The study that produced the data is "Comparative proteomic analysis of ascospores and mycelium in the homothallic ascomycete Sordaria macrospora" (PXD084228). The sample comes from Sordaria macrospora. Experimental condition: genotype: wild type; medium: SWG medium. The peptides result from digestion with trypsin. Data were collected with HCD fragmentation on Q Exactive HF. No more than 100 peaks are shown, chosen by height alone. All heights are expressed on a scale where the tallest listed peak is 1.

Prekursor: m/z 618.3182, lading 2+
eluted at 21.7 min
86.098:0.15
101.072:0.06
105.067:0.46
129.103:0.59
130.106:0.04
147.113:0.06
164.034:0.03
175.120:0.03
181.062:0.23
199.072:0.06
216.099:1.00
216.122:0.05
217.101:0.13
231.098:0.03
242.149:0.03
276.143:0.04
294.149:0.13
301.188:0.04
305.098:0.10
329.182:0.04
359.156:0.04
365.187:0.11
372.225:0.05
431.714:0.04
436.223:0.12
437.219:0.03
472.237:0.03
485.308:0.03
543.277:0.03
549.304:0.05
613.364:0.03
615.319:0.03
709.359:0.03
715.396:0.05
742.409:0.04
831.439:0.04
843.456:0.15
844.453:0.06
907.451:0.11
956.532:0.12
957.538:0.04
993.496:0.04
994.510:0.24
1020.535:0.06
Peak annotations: y1 +K (147.113); y2 +M[Oxidation] (294.149); y3 +A (365.187); y4 +A (436.223); y5 +L (549.304); y8 +TEQ (907.451); y9 +I (1020.535); b2 +SQ (216.099); b3 +I (329.182); y1-H2O (129.103); y4-CH4SO (372.225); y5-CH4SO (485.308); y6-CH4SO (613.364); y7-CH4SO (742.409); y8-CH4SO (843.456); b2-NH3 (199.072); a3 (301.188); int. TE (231.098); int. QI (242.149); int. TEQ (359.156); int. QITE (472.237); L/I immonium (86.098); Q immonium (101.072); y1-H2O M+1 (130.106); b2 M+1 (217.101); y8-CH4SO M+1 (844.453)
Proposed peptide: SQITEQLAAM[Oxidation]K - confident, 99%
Mods: oxidation on M10; Calculated mass: 1234.6227 Da; Share of listed intensity explained: 67%; Source protein: Eukaryotic translation initiation factor 3 subunit L (SMACR_00095, A0A8S8ZTP2); Location: 162-172